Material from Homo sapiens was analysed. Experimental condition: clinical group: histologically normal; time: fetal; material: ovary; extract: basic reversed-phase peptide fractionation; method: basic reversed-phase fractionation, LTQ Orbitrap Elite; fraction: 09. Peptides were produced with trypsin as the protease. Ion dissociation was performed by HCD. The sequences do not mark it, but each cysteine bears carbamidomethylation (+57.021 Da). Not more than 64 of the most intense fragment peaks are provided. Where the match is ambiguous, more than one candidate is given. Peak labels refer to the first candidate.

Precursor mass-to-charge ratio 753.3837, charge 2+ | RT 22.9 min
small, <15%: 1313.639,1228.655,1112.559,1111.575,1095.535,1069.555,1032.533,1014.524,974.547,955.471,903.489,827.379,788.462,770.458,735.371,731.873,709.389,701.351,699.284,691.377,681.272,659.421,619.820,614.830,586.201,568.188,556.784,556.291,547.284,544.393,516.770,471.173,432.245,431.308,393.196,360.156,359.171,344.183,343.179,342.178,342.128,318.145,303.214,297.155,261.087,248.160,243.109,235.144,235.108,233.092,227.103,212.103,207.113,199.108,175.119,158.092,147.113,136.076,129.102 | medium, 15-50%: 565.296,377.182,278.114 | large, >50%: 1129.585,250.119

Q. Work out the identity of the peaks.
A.
y1+ +R 175.119
y2+ +K 303.214
y3+ +K 431.308
y4+ +L 544.393
y5+ +D 659.421
y6+ +E 788.462
y7+ +D 903.489
y8+ +E 1032.533
y8++ 516.770
y9+ +P 1129.585
y9++ 565.296
y10+ +V 1228.655
y10++ 614.830
b2+ +NY 278.114
b3+ +V 377.182
y1-NH3+ 158.092
y6-H2O+ 770.458
y8-H2O+ 1014.524
y9-H2O+ 1111.575
y9-NH3+ 1112.559
y9-H2O++ 556.291
y9-NH3++ 556.784
b2-NH3+ 261.087
b3-H2O+ 359.171
b3-NH3+ 360.156
b11-H2O+ 1313.639
a2+ 250.119
int(PE-CO) 199.108
int(PE) 227.103
int(PED) 342.128
int(PEDE) 471.173
int(PEDED) 586.201
int(PEDEDL) 699.284
immonium Y 136.076

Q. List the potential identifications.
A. {"NYVPEDEDLKKR": "99%"}

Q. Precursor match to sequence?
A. From the calculated m/z, 753.3834, an error of +0.4 ppm follows.